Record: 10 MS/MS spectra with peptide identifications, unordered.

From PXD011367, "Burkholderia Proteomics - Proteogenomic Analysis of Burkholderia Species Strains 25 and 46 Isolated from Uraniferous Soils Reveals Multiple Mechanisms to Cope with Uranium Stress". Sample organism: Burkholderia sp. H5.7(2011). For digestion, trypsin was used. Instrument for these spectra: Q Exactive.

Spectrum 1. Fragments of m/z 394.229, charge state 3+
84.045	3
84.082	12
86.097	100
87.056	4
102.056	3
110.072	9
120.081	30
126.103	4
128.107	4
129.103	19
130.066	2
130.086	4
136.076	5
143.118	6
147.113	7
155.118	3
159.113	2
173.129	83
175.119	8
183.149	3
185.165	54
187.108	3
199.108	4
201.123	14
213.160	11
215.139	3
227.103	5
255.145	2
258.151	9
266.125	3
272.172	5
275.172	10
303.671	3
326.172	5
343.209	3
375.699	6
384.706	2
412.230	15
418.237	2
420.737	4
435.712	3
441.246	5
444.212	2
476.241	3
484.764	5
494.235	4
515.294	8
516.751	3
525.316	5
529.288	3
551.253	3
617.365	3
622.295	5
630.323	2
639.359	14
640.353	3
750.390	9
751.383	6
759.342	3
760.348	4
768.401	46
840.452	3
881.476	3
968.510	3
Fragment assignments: y1 +K 147.113, y3 +GA 275.172, y4 +H 412.230, y5 +I 525.316, y6 +N 639.359, y7 +E 768.401, y7^2+ 384.706, y8 +I 881.476, y8^2+ 441.246, y9 +S 968.510, y9^2+ 484.764, b2 +LV 213.160, y1-18 129.103, y1-17 130.086, y2-17 201.123, y7-18 750.390, y7-17 751.383, y7-18^2+ 375.699, a2 185.165, internal-VS-28 159.113, internal-VS 187.108, internal-HGA 266.125, internal-SIEN 444.212, internal-ENIH 494.235, imm(E-18) 84.045, imm(K-17) 84.082, imm(L/I) 86.097, imm(N) 87.056, imm(E) 102.056, imm(H) 110.072
Putative peptide: LVSIENIHGAK
How sure: secure
Modifications: none
Bonds covered: 8 of 10

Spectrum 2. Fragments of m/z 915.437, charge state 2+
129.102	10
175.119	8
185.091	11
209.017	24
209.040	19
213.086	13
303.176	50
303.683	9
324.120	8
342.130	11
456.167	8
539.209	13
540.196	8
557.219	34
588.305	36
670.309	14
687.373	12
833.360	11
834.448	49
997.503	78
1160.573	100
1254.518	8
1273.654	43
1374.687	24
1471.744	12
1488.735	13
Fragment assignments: y1 +R 175.119, y3 +GA 303.176, y6 +GID 588.305, y7 +V 687.373, y8 +F 834.448, y9 +Y 997.503, y10 +Y 1160.573, y11 +L 1273.654, y12 +T 1374.687, y13 +N 1488.735, b2 +DP 213.086, b3 +E 342.130, b4 +N 456.167, b5 +T 557.219, b6 +L 670.309, b7 +Y 833.360, y13-17 1471.744, b3-18 324.120, b5-18 539.209, b5-17 540.196, a2 185.091
Putative peptide: DPENTLYYFVGIDGAR
How sure: secure
Modifications: none
Bonds covered: 11 of 15

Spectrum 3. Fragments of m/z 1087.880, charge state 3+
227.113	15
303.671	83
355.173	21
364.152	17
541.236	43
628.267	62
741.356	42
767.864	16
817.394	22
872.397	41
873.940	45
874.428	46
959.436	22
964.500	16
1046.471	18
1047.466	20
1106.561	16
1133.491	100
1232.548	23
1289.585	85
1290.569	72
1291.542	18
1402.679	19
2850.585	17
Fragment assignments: y2 +HA 227.113, y4 +AG 355.173, y6 +GE 541.236, y7 +S 628.267, y8 +L 741.356, y9 +M 872.397, y10 +S 959.436, y11 +S 1046.471, y12 +S 1133.491, y13 +V 1232.548, y14 +G 1289.585, y15 +L 1402.679, b16^2+ 873.940, internal-FDT 364.152, y11 isotope 1047.466
Putative peptide: IVFDTPAEERFEAALGLLGVSSSMLSGEAGHA
How sure: probable
Modifications: none
Bonds covered: 13 of 31

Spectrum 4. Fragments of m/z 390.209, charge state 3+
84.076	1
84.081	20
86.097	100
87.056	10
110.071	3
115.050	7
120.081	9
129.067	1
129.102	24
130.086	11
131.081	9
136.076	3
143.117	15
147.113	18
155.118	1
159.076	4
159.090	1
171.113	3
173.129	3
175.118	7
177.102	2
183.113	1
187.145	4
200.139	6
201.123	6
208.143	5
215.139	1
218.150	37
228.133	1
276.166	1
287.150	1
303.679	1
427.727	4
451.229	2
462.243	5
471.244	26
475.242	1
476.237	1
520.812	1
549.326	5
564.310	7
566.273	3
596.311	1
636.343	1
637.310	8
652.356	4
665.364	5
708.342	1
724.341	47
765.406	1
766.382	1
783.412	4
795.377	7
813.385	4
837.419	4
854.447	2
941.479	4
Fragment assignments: y1 +K 147.113, y2 +A 218.150, y5 +RFD 636.343, y6 +F 783.412, y7 +A 854.447, y7^2+ 427.727, y8 +S 941.479, y8^2+ 471.244, b2 +GG 115.050, b3 +I 228.133, b9^2+ 476.237, y1-18 129.102, y1-17 130.086, y2-17 201.123, y6-18 765.406, y6-17 766.382, y7-17 837.419, a2 87.056, a3 200.139, internal-SA-28 131.081, internal-GI-28 143.117, internal-SA 159.076, internal-GI 171.113, internal-SAFR 462.243, internal-FRFD 566.273, imm(K-17) 84.081, imm(L/I) 86.097, imm(F) 120.081
Putative peptide: GGISAFRFDAK
How sure: secure
Modifications: none
Bonds covered: 7 of 10

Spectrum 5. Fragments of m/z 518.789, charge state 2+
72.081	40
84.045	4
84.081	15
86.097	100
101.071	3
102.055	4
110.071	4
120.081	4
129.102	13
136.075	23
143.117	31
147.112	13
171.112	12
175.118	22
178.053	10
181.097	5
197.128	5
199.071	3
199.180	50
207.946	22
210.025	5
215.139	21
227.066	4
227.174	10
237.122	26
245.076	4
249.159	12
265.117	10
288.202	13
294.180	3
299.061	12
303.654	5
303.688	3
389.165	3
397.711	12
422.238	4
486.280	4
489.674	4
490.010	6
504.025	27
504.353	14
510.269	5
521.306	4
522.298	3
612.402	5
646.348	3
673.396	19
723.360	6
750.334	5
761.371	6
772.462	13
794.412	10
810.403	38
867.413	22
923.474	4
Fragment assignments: y1 +K 147.112, y2 +F 294.180, y3 +Q 422.238, y4 +V 521.306, y6 +SD 723.360, y7 +S 810.403, y8 +L 923.474, b2 +LL 227.174, y1-18 129.102, a2 199.180, precursor-17^2+ 510.269, internal-SSDV 389.165, imm(V) 72.081, imm(Q-17) 84.045, imm(K-17) 84.081, imm(L/I) 86.097, imm(Q) 101.071, imm(F) 120.081
Putative peptide: LLSSDVQFK
How sure: secure
Modifications: none
Bonds covered: 7 of 8

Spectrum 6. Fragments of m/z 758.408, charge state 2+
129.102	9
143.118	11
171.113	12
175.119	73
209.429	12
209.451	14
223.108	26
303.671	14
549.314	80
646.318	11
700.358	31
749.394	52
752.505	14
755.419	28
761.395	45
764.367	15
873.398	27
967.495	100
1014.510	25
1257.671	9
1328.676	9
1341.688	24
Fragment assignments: y1 +R 175.119, y4 +VFQ 549.314, y6 +PD 761.395, b2 +VA 171.113, b8 755.419, b10 +PD 967.495, b13 +VFQ 1341.688, y8-17 1014.510, y12-17 1328.676, y13-17^2+ 700.358, a2 143.118, precursor-18^2+ 749.394
Putative peptide: VAASGVNRPDVFQR
How sure: probable
Modifications: none
Bonds covered: 4 of 13

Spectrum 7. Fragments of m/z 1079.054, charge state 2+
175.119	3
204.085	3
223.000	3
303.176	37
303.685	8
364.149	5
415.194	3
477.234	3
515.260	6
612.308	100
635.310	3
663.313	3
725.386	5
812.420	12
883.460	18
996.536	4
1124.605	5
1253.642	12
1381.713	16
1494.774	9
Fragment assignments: y1 +R 175.119, y2 +Q 303.176, y4 +PD 515.260, y5 +P 612.308, y6 +L 725.386, y7 +S 812.420, y8 +A 883.460, y9 +L 996.536, y10 +Q 1124.605, y11 +E 1253.642, y12 +Q 1381.713, y13 +L 1494.774, b3 +LWD 415.194, b5 +TF 663.313, internal-DTF 364.149, internal-DTFL 477.234
Putative peptide: LWDTFLQEQLASLPPDQR
How sure: secure
Modifications: none
Bonds covered: 13 of 17

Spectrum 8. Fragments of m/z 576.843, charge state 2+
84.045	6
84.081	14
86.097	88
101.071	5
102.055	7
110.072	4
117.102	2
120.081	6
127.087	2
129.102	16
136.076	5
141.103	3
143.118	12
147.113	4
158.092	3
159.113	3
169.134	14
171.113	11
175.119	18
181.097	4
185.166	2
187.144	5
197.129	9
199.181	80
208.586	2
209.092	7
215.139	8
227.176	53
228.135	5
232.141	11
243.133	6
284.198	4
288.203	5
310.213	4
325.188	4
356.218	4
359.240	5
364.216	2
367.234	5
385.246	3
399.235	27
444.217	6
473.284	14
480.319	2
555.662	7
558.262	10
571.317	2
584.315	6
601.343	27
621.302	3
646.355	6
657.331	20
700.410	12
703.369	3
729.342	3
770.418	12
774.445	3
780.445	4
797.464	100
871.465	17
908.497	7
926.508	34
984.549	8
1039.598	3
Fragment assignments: y1 +R 175.119, y2 +L 288.203, y3 +A 359.240, y4 +N 473.284, y5 +Q 601.343, y6 +V 700.410, y7 +P 797.464, y7^2+ 399.235, y8 +E 926.508, y9 +L 1039.598, b2 +LL 227.176, b3 +E 356.218, y1-17 158.092, y5-17 584.315, y7-17 780.445, y8-18 908.497, a2 199.181, internal-PV-28 169.134, internal-PV 197.129, internal-LE-28 215.139, internal-VQ 228.135, internal-LE 243.133, internal-PVQ 325.188, imm(E-18) 84.045, imm(L/I) 86.097, imm(Q) 101.071, imm(E) 102.055
Putative peptide: LLEPVQNALR
How sure: secure
Modifications: none
Bonds covered: 9 of 9

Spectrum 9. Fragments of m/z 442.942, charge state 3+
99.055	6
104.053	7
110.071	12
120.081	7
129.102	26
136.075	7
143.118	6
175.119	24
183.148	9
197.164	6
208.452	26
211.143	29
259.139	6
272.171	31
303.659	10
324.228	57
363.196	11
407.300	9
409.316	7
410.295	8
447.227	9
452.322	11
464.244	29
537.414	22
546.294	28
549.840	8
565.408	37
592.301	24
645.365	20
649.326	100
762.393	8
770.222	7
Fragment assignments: y1 +R 175.119, y3 +TS 363.196, y4 +T 464.244, y6 +GA 592.301, y7 +G 649.326, b4 452.322, b5 +L 565.408, y4-17 447.227, y5-18^2+ 259.139, a5 537.414, internal-IP-28 183.148, internal-IP 211.143, internal-IPL 324.228
Putative peptide: KIPLLIGGATTSR
How sure: secure
Modifications: none
Bonds covered: 7 of 12

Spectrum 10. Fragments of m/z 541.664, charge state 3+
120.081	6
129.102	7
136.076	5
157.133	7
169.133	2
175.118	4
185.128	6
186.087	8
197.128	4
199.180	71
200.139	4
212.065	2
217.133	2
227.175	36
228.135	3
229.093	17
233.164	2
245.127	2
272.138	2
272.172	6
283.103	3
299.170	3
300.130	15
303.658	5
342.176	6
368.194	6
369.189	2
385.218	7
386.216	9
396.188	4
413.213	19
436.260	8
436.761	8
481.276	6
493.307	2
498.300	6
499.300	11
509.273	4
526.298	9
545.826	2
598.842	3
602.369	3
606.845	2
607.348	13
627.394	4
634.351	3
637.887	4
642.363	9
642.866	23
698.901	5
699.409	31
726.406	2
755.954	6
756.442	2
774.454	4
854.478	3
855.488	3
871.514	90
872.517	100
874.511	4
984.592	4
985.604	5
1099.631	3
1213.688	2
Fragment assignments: y1 +R 175.118, y2 +P 272.172, y3 +N 386.216, y4 +I 499.300, y5 +K 627.394, y6 +F 774.454, y7 +P 871.514, y7^2+ 436.260, y8 +I 984.592, y10^2+ +NN 606.845, y11^2+ +A 642.363, y12^2+ +L 698.901, b2 +LL 227.175, y3-17 369.189, y7-17 854.478, a2 199.180, internal-LA-28 157.133, internal-LA 185.128, internal-AN 186.087, internal-NI-28 200.139, internal-PF-28 217.133, internal-NI 228.135, internal-NN 229.093, internal-PF 245.127, internal-LAN 299.170, internal-ANN 300.130, internal-NNI 342.176, internal-LANN 413.213, imm(F) 120.081, y7^2+ isotope 436.761, y7 isotope 872.517
Putative peptide: LLLANNIPFKINPR
How sure: secure
Modifications: none
Bonds covered: 11 of 13